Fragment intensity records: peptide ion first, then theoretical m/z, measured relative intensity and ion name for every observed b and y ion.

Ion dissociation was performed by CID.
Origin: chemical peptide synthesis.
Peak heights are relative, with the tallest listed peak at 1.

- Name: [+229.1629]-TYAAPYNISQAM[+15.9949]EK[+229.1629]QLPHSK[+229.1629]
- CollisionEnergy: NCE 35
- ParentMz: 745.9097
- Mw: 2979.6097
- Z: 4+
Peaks
300.687,0.043 = y3^2+
349.213,0.174 = y4^2+
376.276,0.217 = y1
432.612,0.130 = y7^3+
463.308,0.217 = y2
548.317,0.043 = y10^3+
565.318,0.087 = b3
591.003,0.043 = y11^3+
600.367,0.130 = y3
620.013,0.174 = y12^3+
636.355,0.609 = b4
648.414,0.130 = y7^2+
657.708,0.130 = y13^3+
695.722,0.087 = y14^3+
697.419,1.000 = y4
712.935,0.174 = y8^2+
733.408,0.087 = b5
782.428,0.130 = y16^3+
786.453,0.174 = y9^2+
806.107,0.043 = y17^3+
810.503,0.087 = y5
821.971,0.130 = y10^2+
829.786,0.087 = y18^3+
840.110,0.130 = b18^3+
884.140,0.043 = y19^3+
886.000,0.174 = y11^2+
896.472,0.174 = b6
929.516,0.478 = y12^2+
986.059,0.087 = y13^2+
1010.514,0.261 = b7
1022.035,0.087 = b14^2+
1043.080,0.043 = y14^2+
1086.064,0.130 = b15^2+
1123.599,0.130 = b8
1124.612,0.130 = y15^2+
1142.606,0.435 = b16^2+
1210.631,0.043 = b9

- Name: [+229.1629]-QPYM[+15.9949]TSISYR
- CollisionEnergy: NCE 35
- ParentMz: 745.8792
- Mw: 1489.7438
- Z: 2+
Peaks
338.182,0.029 = y2
358.229,1.000 = b1
425.214,0.044 = y3
455.282,0.015 = b2
538.298,0.029 = y4
567.268,0.029 = y9^2+
618.345,0.088 = b3
625.330,0.088 = y5
726.378,0.059 = y6
765.380,0.044 = b4
866.428,0.044 = b5
873.413,0.029 = y7
953.460,0.044 = b6
1036.477,0.029 = y8
1066.544,0.103 = b7
1133.530,0.897 = y9
1153.576,0.059 = b8
1316.639,0.044 = b9

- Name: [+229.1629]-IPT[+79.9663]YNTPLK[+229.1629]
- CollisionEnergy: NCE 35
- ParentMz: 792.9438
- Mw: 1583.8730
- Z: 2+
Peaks
343.254,1.000 = b1
344.234,0.130 = y4^2+
376.276,0.360 = y1
440.307,0.020 = b2
489.360,0.030 = y2
573.294,0.200 = y7^2+
586.413,0.610 = y3
621.321,0.070 = b3
621.820,0.080 = y8^2+
687.460,0.310 = y4
784.384,0.110 = b4
801.503,0.270 = y5
898.427,0.110 = b5
964.567,0.840 = y6
999.475,0.040 = b6
1145.581,0.620 = y7
1209.612,0.060 = b8
1242.633,0.460 = y8

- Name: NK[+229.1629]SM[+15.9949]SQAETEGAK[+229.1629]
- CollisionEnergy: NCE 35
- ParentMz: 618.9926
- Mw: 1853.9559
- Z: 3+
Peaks
224.160,0.010 = y2^2+
317.192,0.010 = y4^2+
353.691,0.030 = b4^2+
367.716,0.020 = y5^2+
376.276,0.580 = y1
397.207,0.040 = b5^2+
432.237,0.040 = y6^2+
447.313,0.280 = y2
461.237,0.110 = b6^2+
467.756,0.030 = y7^2+
472.308,0.070 = b2
496.755,0.180 = b7^2+
504.334,1.000 = y3
531.785,0.140 = y8^2+
559.340,0.120 = b3
561.277,0.370 = b8^2+
575.301,0.230 = y9^2+
611.800,0.110 = b9^2+
633.377,0.380 = y4
648.819,0.040 = y10^2+
676.322,0.840 = b10^2+
692.335,0.080 = y11^2+
704.832,0.390 = b11^2+
706.376,0.120 = b4
734.425,0.310 = y5
740.351,0.510 = b12^2+
793.408,0.050 = b5
863.467,0.130 = y6
870.964,0.050 = y12^2+
921.466,0.070 = b6
934.504,0.080 = y7
992.503,0.060 = b7
1062.563,0.070 = y8
1121.546,0.040 = b8

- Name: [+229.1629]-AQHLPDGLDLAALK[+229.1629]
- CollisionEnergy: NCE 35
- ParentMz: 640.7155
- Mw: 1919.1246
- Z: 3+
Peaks
283.666,0.020 = b3^2+
340.208,0.040 = b4^2+
376.276,0.330 = y1
429.266,0.030 = b2
446.248,0.050 = b6^2+
474.759,0.040 = b7^2+
489.360,0.380 = y2
531.301,0.090 = b8^2+
560.397,0.470 = y3
566.325,0.100 = b3
588.814,0.550 = b9^2+
621.369,0.250 = y10^2+
645.356,0.200 = b10^2+
677.911,0.060 = y11^2+
679.409,0.360 = b4
680.875,1.000 = b11^2+
716.393,0.870 = b12^2+
744.518,0.120 = y5
772.935,0.290 = b13^2+
859.545,0.080 = y6
891.489,0.010 = b6
1029.651,0.020 = y8
1241.730,0.020 = y10

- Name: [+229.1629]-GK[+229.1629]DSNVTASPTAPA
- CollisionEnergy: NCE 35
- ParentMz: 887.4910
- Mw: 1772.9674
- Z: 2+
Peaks
456.245,0.050 = y5
543.277,0.010 = y6
580.837,0.050 = b7^2+
616.356,0.130 = b8^2+
659.872,0.370 = b9^2+
708.398,0.020 = b10^2+
759.477,0.650 = b3
794.441,1.000 = b12^2+
960.551,0.010 = b5
1059.620,0.030 = b6
1160.668,0.020 = b7
1231.705,0.040 = b8
1318.737,0.070 = b9

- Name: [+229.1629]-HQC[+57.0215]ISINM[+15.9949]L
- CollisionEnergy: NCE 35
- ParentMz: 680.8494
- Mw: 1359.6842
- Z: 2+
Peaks
279.137,0.050 = y2
367.229,0.040 = b1
384.705,0.020 = b4^2+
393.180,0.140 = y3
428.221,0.030 = b5^2+
484.763,0.020 = b6^2+
495.288,0.050 = b2
506.264,0.030 = y4
541.784,0.340 = b7^2+
593.296,0.140 = y5
615.302,1.000 = b8^2+
655.318,0.050 = b3
706.380,0.010 = y6
768.402,0.300 = b4
855.434,0.110 = b5
866.411,0.020 = y7
968.518,0.330 = b6
994.470,0.020 = y8
1082.561,0.120 = b7

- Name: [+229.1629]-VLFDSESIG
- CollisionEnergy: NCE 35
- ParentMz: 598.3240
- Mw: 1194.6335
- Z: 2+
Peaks
920.493,0.400 = b6
1007.525,1.000 = b7

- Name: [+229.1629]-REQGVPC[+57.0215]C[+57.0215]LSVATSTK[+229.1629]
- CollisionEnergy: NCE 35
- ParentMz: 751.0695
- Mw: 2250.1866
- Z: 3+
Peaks
258.161,0.035 = b2^2+
322.190,0.012 = b3^2+
350.701,0.035 = b4^2+
376.276,0.318 = y1
386.271,0.071 = b1
400.235,0.059 = b5^2+
418.258,0.035 = y6^2+
448.761,0.035 = b6^2+
477.323,0.177 = y2
515.314,0.047 = b2
518.316,0.012 = y8^2+
528.777,0.059 = b7^2+
564.355,0.318 = y3
598.331,0.024 = y9^2+
608.792,0.247 = b8^2+
643.372,0.071 = b3
665.403,1.000 = y4
678.347,0.035 = y10^2+
700.394,0.106 = b4
708.850,0.824 = b10^2+
726.873,0.153 = y11^2+
736.440,0.765 = y5
758.384,0.235 = b11^2+
776.407,0.024 = y12^2+
793.903,0.659 = b12^2+
799.462,0.376 = b5
804.918,0.035 = y13^2+
835.509,0.259 = y6
844.427,0.235 = b13^2+
868.947,0.024 = y14^2+
887.943,0.071 = b14^2+
896.515,0.035 = b6
922.541,0.212 = y7
933.469,0.012 = y15^2+
938.466,0.118 = b15^2+
1035.625,0.035 = y8
1056.546,0.012 = b7
1195.655,0.035 = y9
1329.661,0.024 = b9
1416.693,0.024 = b10
1452.739,0.024 = y11

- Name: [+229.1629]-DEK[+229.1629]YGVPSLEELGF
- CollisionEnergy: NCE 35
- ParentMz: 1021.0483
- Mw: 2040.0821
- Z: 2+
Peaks
345.197,0.030 = b1
474.240,0.020 = b2
624.355,0.020 = b7^2+
667.871,0.070 = b8^2+
724.414,0.100 = b9^2+
788.935,0.340 = b10^2+
831.498,0.040 = b3
853.456,1.000 = b11^2+
891.446,0.180 = y8
909.998,0.570 = b12^2+
938.509,0.390 = b13^2+
990.514,0.020 = y9
994.561,0.060 = b4
1051.582,0.080 = b5
1150.651,0.520 = b6
1334.736,0.010 = b8
1447.820,0.020 = b9
1567.857,0.010 = y12
1576.862,0.020 = b10
1696.900,0.030 = y13